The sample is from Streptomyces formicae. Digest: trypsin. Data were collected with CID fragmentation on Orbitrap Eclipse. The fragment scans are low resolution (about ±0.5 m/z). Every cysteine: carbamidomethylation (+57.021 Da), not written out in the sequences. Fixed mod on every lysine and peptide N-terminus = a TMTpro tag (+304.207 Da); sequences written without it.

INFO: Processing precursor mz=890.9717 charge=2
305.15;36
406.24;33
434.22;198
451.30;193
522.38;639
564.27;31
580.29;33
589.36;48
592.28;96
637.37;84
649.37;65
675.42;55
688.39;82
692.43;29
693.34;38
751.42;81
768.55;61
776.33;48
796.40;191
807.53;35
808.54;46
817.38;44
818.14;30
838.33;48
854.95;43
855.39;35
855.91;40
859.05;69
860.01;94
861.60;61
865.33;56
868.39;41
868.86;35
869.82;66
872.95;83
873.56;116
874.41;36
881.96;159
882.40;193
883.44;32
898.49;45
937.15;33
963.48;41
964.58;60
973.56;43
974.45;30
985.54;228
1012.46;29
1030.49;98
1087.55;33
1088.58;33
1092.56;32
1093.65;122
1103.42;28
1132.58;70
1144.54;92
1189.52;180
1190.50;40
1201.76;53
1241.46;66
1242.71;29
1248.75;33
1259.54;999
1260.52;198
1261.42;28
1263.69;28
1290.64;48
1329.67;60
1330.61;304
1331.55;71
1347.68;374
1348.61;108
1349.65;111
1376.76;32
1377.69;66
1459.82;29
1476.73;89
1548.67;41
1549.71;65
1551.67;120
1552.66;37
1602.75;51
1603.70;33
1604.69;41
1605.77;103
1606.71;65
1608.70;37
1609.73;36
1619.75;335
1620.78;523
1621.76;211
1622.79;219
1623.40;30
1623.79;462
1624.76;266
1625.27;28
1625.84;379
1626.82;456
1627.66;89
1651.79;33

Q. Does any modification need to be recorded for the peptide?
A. No, nothing to report.

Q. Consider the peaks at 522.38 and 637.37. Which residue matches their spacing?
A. Gap 114.99: aspartate (D), residue mass 115.03.

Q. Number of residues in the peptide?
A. 11 residues.

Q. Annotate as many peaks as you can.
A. 406.24 is a1, 434.22 is b1, 451.30 is y1, 522.38 is y2, 564.27 is a3, 592.28 is b3, 637.37 is y3, 649.37 is b4, 751.42 is y4, 796.40 is b5, 855.39 is a6, 865.33 is b6-H2O, 881.96 is prec-H2O 2+, 883.44 is b6, 898.49 is y5, 985.54 is y6, 1012.46 is b7-H2O, 1030.49 is b7, 1132.58 is y7, 1144.54 is b8, 1189.52 is y8, 1190.50 is y8 iso1, 1259.54 is b9, 1260.52 is b9 iso1, 1290.64 is y9, 1329.67 is y10-H2O, 1330.61 is b10, 1331.55 is b10 iso1, 1347.68 is y10, 1348.61 is y10 iso1

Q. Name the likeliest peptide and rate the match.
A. {"EGTGFSFNDAK": "near certain"}

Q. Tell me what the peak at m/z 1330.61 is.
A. The annotation at m/z 1330.61 is b10, which stands for the first 10 residues (EGTGFSFNDA), charge 1+.

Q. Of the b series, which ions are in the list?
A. b1, b3, b4, b5, b6, b7, b8, b9 and b10.

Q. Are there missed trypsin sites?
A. No site was missed.

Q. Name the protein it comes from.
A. Extracellular solute-binding protein, family 1 (KY5_7383, A0A291QL28), residues 223 to 233.